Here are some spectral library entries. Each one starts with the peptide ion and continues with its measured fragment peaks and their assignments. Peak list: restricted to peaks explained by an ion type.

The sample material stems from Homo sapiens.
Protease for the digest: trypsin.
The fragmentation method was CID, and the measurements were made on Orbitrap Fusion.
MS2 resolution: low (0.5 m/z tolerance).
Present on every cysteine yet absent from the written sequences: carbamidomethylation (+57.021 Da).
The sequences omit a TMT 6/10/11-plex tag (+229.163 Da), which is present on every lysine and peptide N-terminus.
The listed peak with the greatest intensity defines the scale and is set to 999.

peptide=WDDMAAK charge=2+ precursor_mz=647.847
376.3,468 [y1]
388.3,126 [a1]
416.3,313 [b1]
447.3,392 [y2]
518.4,316 [y3]
531.3,999 [b2]
532.2,190 [b2 isotope]
618.4,73 [a3]
639.0,713 [prec-H2O 2+]
764.5,856 [y5]
777.4,240 [b4]
848.3,253 [b5]
879.4,539 [y6]
Probability: 95%

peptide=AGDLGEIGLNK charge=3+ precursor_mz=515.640
302.3,94 [y3 2+]
330.8,152 [y4 2+]
359.2,52 [y1-NH3]
376.2,229 [y1]
377.2,51 [y1 isotope]
387.3,308 [y5 2+]
443.2,423 [b7 2+]
452.0,179 [y6 2+]
471.9,999 [b8 2+]
473.2,192 [b3]
490.3,842 [y2]
491.3,133 [y2 isotope]
528.5,416 [b9 2+]
585.6,96 [b10 2+ or y9-H2O 2+]
586.3,84 [b4]
587.3,29 [b4 isotope]
603.3,169 [y3]
643.3,143 [b5]
660.4,279 [y4]
661.3,57 [y4 isotope]
Probability: 99%